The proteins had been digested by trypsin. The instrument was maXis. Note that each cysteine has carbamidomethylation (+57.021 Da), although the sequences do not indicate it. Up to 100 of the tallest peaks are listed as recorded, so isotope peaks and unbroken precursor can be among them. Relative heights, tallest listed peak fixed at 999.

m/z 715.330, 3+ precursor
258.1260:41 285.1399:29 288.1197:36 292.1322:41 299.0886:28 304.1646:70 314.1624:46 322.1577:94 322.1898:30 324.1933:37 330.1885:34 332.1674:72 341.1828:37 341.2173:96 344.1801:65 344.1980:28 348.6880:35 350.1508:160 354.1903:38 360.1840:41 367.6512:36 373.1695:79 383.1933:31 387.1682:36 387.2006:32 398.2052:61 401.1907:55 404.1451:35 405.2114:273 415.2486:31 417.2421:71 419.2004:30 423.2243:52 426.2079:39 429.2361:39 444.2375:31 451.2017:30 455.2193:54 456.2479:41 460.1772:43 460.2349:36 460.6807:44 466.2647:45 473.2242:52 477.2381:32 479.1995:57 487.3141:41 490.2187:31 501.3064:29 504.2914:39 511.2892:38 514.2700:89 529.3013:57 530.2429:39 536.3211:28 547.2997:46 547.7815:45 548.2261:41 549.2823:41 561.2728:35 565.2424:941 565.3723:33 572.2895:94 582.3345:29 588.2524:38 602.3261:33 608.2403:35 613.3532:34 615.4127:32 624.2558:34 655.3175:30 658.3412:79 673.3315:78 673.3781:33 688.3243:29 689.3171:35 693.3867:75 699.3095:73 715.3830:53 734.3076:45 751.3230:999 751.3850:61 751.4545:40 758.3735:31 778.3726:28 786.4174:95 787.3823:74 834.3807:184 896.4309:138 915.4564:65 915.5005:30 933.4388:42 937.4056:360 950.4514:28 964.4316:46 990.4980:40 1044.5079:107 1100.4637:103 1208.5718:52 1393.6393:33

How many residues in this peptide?
16 residues long.

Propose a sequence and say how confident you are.
1. AWKGETLEEYWWCTER (prob. 99%)

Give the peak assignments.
{"751.3230": "y5", "565.2424": "y4", "937.4056": "y6", "405.2114": "y3", "350.1508": "int. YW", "1044.5079": "b9", "1100.4637": "y7", "786.4174": "b7", "322.1577": "int. YW-CO", "572.2895": "b5", "373.1695": "int. WW", "673.3315": "b6", "304.1646": "y2", "915.4564": "b8", "473.2242": "int. ETLE", "734.3076": "y5-NH3", "258.1260": "b2", "548.2261": "y4-NH3", "426.2079": "b4-NH3", "288.1197": "int. GET", "367.6512": "y5-NH3^2", "608.2403": "int. EEYW", "1393.6393": "b11", "387.2006": "y3-H2O", "655.3175": "b6-H2O", "688.3243": "b11-H2O^2"}

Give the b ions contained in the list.
b2, b5, b6, b7, b8, b9 and b11.

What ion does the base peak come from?
The peak at m/z 751.3230 is y5: the last 5 residues (WCTER), charge 1+.

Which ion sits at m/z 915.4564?
The peak at m/z 915.4564 is b8: the first 8 residues (AWKGETLE), charge 1+.

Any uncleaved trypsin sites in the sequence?
The enzyme failed to cut after K3, giving a count of 1.